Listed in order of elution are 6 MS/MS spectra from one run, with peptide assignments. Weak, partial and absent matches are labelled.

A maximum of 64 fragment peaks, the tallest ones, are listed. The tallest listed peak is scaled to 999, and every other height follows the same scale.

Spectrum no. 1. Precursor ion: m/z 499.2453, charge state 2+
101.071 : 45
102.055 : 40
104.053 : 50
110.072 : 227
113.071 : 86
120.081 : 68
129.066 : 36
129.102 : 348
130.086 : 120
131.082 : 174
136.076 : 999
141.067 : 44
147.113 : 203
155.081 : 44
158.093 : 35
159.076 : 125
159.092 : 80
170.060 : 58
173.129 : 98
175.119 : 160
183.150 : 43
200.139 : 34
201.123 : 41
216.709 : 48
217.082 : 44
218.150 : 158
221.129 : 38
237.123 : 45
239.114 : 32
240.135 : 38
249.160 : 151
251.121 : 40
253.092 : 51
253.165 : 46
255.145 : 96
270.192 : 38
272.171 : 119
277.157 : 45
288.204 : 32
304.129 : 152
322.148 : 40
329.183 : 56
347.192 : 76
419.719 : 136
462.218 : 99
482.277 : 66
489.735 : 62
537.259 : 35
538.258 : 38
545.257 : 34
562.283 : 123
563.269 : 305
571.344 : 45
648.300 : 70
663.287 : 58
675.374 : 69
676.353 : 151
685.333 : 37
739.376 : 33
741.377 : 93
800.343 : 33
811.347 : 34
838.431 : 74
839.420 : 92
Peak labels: 147.113 -> y1 +K; 218.150 -> y2 +A; 347.192 -> y3 +E; 462.218 -> y4 +N(+0.98); 563.269 -> y5 +T; 676.353 -> y6 +L; 839.420 -> y7 +Y; 159.076 -> b2 +GT; 129.102 -> y1-H2O; 130.086 -> y1-NH3; 200.139 -> y2-H2O; 201.123 -> y2-NH3; 329.183 -> y3-H2O; 545.257 -> y5-H2O; 141.067 -> b2-H2O; 304.129 -> b3-H2O; 131.082 -> a2; 217.082 -> int. TN(+0.98); 249.160 -> int. YL-CO; 277.157 -> int. YL; 102.055 -> immonium E; 136.076 -> immonium Y
Peptide: GTYLTN(+0.98)EAK (very high)

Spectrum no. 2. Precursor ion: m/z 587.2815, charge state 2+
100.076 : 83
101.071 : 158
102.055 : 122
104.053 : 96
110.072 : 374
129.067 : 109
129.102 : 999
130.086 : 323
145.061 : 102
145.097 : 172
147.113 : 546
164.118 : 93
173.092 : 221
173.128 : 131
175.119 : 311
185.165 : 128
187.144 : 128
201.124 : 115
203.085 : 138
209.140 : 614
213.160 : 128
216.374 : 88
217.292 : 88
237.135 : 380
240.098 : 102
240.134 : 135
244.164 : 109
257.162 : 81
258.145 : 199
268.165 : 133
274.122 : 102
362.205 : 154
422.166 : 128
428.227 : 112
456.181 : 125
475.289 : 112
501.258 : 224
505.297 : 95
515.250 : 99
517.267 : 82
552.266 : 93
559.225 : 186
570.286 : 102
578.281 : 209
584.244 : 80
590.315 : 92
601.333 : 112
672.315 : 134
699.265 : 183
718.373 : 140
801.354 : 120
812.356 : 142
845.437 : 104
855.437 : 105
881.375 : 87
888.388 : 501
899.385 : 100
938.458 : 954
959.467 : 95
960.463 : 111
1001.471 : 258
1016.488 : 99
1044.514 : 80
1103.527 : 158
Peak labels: 147.113 -> y1 +K; 362.205 -> y3 +SQ; 475.289 -> y4 +L; 590.315 -> y5 +D; 718.373 -> y6 +Q; 855.437 -> y7 +H; 428.227 -> y7++; 515.250 -> y9++ +SS; 145.061 -> b2 +SG; 456.181 -> b5 +SSH; 584.244 -> b6 +Q; 699.265 -> b7 +D; 812.356 -> b8 +L; 899.385 -> b9 +S; 129.102 -> y1-H2O; 130.086 -> y1-NH3; 257.162 -> y2-H2O; 258.145 -> y2-NH3; 881.375 -> b9-H2O; 578.281 -> p-H2O++; 101.071 -> immonium Q; 110.072 -> immonium H
Peptide: SGSSHQDLSQK (very high)

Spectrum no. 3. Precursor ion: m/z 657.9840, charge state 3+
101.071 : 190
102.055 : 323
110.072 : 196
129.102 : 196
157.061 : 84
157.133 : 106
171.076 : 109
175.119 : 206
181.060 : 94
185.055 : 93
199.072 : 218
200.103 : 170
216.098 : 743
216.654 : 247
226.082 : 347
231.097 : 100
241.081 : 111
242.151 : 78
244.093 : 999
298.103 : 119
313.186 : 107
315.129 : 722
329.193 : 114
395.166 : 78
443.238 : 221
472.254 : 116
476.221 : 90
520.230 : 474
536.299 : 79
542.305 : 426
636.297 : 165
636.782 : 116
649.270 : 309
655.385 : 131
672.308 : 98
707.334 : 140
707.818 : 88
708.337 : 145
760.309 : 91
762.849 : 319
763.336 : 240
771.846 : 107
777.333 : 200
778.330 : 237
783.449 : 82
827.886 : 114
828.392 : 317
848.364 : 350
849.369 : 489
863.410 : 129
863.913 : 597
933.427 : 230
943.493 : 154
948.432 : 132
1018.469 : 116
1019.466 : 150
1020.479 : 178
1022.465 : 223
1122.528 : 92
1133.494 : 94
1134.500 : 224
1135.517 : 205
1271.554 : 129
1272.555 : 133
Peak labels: 175.119 -> y1 +R; 329.193 -> y3 +PG; 443.238 -> y4 +N; 542.305 -> y5 +V; 655.385 -> y6 +I; 783.449 -> y8 +GA; 241.081 -> b2-H2O; 102.055 -> a1; 231.097 -> a2
Peptide: EEEEGKDIEEGAIVNPGR as its M+1 isotope (high)

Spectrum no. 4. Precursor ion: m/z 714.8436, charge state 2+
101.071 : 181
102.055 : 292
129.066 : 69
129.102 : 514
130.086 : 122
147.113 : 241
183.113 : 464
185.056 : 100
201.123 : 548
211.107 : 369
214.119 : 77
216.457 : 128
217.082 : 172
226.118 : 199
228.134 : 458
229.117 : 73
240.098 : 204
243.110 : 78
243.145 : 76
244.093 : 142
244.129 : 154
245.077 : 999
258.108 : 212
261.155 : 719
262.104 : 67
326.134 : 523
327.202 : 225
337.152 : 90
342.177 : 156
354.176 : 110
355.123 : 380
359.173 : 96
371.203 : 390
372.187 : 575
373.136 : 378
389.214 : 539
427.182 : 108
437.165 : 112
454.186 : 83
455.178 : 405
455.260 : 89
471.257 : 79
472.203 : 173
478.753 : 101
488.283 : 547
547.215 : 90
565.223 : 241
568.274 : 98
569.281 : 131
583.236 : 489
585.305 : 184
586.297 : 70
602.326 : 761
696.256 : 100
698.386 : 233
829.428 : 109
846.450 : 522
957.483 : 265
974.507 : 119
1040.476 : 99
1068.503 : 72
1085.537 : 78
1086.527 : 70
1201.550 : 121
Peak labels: 147.113 -> y1 +K; 261.155 -> y2 +N; 389.214 -> y3 +Q; 488.283 -> y4 +V; 602.326 -> y5 +N; 846.450 -> y7 +ML; 974.507 -> y8 +Q; 1085.537 -> y9 +E(-18.01); 229.117 -> b2 +EV; 455.178 -> b4 +DE(-18.01); 583.236 -> b5 +Q; 1040.476 -> b9; 129.102 -> y1-H2O; 130.086 -> y1-NH3; 243.145 -> y2-H2O; 244.129 -> y2-NH3; 371.203 -> y3-H2O; 372.187 -> y3-NH3; 471.257 -> y4-NH3; 698.386 -> y6-NH3; 829.428 -> y7-NH3; 957.483 -> y8-NH3; 211.107 -> b2-H2O; 326.134 -> b3-H2O; 437.165 -> b4-H2O; 565.223 -> b5-H2O; 102.055 -> a1; 201.123 -> a2; 427.182 -> a4; 214.119 -> int. NV; 228.134 -> int. LN; 240.098 -> int. E(-18.01)Q; 243.110 -> int. QN; 327.202 -> int. LNV; 342.177 -> int. NVQ; 355.123 -> int. DE(-18.01)Q; 359.173 -> int. MLN; 455.260 -> int. LNVQ; 101.071 -> immonium Q
Peptide: EVDE(-18.01)QMLNVQNK (low); or EVD(-18.01)EQMLNVQNK (very low); or E(-18.01)VDEQMLNVQNK (very low)
The site of the modification is ambiguous.

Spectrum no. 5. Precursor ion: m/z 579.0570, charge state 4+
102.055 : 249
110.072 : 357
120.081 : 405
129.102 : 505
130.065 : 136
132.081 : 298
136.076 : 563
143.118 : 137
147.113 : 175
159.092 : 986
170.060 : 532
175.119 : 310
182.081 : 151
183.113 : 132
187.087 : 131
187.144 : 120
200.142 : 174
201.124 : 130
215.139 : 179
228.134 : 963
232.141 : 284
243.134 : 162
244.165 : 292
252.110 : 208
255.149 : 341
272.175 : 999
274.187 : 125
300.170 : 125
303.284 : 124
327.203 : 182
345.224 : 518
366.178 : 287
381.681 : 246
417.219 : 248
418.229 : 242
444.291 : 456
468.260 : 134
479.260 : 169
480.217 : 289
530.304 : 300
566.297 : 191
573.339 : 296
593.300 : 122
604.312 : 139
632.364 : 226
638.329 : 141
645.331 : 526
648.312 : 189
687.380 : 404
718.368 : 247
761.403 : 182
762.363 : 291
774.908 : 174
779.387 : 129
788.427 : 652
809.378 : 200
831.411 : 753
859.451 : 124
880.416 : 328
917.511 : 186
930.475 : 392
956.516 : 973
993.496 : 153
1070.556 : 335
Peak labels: 147.113 -> y1 +K; 244.165 -> y2 +P; 418.229 -> y4 +SS; 632.364 -> y6 +TI; 761.403 -> y7 +E; 917.511 -> b8; 638.329 -> b11++ +KDD; 129.102 -> y1-H2O; 102.055 -> immonium E; 120.081 -> immonium F; 136.076 -> immonium Y
Peptide: KVAEQTFIKDDYLETISSPK as its M+1 isotope (high)

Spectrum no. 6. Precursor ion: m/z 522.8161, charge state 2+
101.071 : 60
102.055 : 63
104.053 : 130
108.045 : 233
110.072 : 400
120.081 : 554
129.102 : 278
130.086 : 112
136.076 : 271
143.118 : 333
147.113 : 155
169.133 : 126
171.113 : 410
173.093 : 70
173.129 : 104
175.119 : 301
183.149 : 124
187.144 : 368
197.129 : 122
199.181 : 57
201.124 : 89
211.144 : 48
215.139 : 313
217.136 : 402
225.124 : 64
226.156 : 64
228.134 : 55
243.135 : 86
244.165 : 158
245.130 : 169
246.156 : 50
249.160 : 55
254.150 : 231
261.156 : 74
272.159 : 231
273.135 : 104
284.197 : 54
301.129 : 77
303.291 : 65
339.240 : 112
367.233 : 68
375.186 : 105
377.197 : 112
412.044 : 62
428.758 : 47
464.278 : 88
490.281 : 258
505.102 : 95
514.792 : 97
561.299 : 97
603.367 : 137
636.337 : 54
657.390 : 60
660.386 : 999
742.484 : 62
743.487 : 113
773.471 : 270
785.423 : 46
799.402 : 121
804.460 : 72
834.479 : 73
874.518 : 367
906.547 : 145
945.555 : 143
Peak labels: 175.119 -> y1 +R; 246.156 -> y2 +A; 377.197 -> y3 +M; 490.281 -> y4 +L; 603.367 -> y5 +L; 660.386 -> y6 +G; 773.471 -> y7 +L; 874.518 -> y8 +T; 945.555 -> y9 +A; 171.113 -> b2 +VA; 272.159 -> b3 +T; 428.758 -> y8-H2O++; 464.278 -> y9-H2O++; 254.150 -> b3-H2O; 367.233 -> b4-H2O; 143.118 -> a2; 244.165 -> a3; 173.093 -> int. AT; 187.144 -> int. TL-CO; 197.129 -> int. TL-H2O; 215.139 -> int. TL; 217.136 -> int. LM-CO; 245.130 -> int. LM; 284.197 -> int. LGL; 104.053 -> immonium M
Peptide: VATLGLLMAR (very high)

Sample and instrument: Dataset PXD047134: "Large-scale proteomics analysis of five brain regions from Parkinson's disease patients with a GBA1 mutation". The sample under study is from Homo sapiens. Sample details: material: brain tissue; clinical group: idiopathic Parkinson's disease. Protease: trypsin. These are HCD spectra acquired on Q Exactive HF.